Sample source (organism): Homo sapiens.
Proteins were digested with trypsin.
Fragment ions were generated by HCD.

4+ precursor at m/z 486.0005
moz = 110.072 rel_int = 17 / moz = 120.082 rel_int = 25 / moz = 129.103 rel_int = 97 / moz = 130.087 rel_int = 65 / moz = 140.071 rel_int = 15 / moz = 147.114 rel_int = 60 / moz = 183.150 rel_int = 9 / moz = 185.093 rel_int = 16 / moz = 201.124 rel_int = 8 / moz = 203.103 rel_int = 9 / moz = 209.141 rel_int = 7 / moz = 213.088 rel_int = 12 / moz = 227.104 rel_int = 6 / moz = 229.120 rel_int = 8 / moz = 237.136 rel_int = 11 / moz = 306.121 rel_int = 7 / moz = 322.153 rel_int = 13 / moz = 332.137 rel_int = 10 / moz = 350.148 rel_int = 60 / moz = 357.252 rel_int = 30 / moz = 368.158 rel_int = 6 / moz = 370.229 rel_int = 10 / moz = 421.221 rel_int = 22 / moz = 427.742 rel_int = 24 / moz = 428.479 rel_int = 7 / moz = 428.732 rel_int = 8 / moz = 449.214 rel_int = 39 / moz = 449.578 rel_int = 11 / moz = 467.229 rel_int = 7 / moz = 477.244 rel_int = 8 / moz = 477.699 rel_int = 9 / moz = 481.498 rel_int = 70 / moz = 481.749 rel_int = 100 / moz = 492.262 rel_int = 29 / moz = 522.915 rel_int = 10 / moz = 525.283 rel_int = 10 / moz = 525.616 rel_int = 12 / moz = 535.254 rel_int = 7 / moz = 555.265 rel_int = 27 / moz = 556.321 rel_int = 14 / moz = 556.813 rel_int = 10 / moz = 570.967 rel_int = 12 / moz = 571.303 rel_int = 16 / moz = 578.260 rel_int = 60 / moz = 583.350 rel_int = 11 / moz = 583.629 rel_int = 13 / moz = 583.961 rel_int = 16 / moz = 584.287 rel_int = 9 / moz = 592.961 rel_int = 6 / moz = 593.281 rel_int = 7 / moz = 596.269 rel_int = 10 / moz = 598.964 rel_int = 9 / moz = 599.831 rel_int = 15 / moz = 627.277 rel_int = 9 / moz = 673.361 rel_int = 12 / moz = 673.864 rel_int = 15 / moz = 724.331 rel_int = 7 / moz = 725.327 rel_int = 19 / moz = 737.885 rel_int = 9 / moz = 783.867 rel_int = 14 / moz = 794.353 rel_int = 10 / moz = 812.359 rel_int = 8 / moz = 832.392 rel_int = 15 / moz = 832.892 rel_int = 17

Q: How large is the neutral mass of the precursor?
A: Computed: 1939.973 Da. Method: (m/z − 1.00728) × 4.

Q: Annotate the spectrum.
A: [(147.114, "y1 +K"), (357.252, "y3 +PI"), (583.350, "y5 +PE"), (370.229, "y6++ +R"), (427.742, "y7++ +D"), (492.262, "y8++ +E"), (599.831, "y10++ +SK"), (673.361, "y11++ +F"), (737.885, "y12++ +E"), (525.283, "y13+++ +V"), (570.967, "y14+++ +H"), (428.479, "y14++++"), (368.158, "b3 +ETH"), (467.229, "b4 +V"), (596.269, "b5 +E"), (598.964, "b15+++"), (129.103, "y1-H2O"), (130.087, "y1-NH3"), (213.088, "b2-H2O"), (350.148, "b3-H2O"), (449.214, "b4-H2O"), (578.260, "b5-H2O"), (725.327, "b6-H2O"), (812.359, "b7-H2O"), (535.254, "b9-H2O++"), (783.867, "b13-H2O++"), (832.392, "b14-H2O++"), (832.892, "b14-NH3++"), (203.103, "a2"), (481.498, "parent-H2O++++"), (481.749, "parent-NH3++++"), (201.124, "internal VE-CO"), (209.141, "internal HV-CO"), (227.104, "internal PE"), (229.120, "internal VE"), (237.136, "internal HV"), (110.072, "imm(H)"), (120.082, "imm(F)"), (428.732, "y14++++ isotope"), (525.616, "y13+++ isotope"), (571.303, "y14+++ isotope"), (673.864, "y11++ isotope")]

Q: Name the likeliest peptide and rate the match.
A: ETHVEFSKEDRPEPIK - 99%